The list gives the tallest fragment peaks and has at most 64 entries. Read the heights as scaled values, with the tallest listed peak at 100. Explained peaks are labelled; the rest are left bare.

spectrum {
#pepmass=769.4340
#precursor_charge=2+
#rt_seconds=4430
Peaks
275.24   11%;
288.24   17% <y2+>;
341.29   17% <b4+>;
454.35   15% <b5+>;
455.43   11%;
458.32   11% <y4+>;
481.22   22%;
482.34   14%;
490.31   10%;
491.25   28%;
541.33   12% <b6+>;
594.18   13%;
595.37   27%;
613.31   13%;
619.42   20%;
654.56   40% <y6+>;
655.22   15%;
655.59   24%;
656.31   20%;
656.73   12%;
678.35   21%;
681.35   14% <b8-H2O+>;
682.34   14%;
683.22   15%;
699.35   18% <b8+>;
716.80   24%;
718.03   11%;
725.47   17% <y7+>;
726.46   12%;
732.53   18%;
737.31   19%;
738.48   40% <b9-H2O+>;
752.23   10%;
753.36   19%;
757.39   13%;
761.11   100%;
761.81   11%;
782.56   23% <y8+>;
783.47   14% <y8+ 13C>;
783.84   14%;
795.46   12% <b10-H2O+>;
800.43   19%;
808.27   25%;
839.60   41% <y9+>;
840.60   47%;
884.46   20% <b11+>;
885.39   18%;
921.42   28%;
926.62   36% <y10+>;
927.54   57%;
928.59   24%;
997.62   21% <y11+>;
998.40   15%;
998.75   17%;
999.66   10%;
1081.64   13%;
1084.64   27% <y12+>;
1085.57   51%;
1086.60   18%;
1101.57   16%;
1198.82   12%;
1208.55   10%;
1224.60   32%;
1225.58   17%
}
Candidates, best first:
* PTAALSASGGAPVAVLR | almost certain, 99%
Mods: none
Elemental formula: C67H116N20O21
Theoretical neutral mass: 1536.8624 Da
Precursor mass error: -5.8 ppm
Explained intensity: 29%
Backbone bonds with an ion: 10 of 16
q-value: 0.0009
From protein: phosphoribosylformylglycinamidine synthase (AB1Y20_008975, A0AB34K323)
Protein's organism: Prymnesium parvum
Order not fixed by the main ion series: P1-A4, P12-V13, A14-V15, L16-R17

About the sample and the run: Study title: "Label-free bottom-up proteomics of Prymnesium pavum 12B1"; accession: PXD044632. The sample comes from Prymnesium parvum. The sample: strain: 12B1; material: lyophilized cell pellet; extract: tryptic peptides (urea/SDS lysate). Protein cleavage by trypsin. Spectra were recorded on Orbitrap Fusion using CID fragmentation. Low-resolution MS/MS; allow 0.5 m/z on fragment masses.